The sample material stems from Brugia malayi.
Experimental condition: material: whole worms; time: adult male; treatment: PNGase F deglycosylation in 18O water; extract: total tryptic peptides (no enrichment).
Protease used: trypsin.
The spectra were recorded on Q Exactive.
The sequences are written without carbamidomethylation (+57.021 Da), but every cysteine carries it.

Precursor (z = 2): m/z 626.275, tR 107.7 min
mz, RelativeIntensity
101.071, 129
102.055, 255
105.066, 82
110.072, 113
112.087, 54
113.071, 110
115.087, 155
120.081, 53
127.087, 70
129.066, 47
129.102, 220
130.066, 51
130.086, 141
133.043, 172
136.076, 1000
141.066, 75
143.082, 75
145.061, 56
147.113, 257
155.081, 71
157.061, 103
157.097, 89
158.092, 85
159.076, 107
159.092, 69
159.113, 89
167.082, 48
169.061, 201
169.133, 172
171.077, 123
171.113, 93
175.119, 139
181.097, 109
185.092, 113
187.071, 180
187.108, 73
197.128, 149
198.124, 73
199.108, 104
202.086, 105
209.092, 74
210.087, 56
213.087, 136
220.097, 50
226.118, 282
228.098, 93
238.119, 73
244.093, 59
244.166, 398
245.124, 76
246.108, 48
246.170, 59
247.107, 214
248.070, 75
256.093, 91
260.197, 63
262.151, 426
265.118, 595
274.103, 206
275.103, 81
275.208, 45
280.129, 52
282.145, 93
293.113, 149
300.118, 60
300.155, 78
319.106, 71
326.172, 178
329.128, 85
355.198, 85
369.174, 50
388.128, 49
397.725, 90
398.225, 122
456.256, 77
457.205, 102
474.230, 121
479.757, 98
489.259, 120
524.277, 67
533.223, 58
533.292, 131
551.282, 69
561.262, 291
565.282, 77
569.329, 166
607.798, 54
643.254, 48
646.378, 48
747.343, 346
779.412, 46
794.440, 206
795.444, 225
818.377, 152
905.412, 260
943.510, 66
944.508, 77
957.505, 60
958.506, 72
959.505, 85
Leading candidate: VSCSAWSPDSR
Posterior probability: 99%
Elemental formula: C51H78N16O19S
Theoretical neutral mass: 1250.5350 Da
Bond coverage: 8 of 10
Species: Brugia malayi
Measured neutral mass: 1250.535 Da
Order taken from the database: V1-S2, P8-D9
Labelled peaks: 175.119 = y1, 262.151 = y2, 474.230 = y4, 561.262 = y5, 747.343 = y6, 818.377 = y7, 905.412 = y8, 533.223 = y9++, 187.108 = b2, 158.092 = y1-NH3, 245.124 = y2-NH3, 457.205 = y4-NH3, 329.128 = b3-H2O, 159.113 = a2, 112.087 = imm. R-NH3, 133.043 = imm. C(cam), 159.092 = imm. W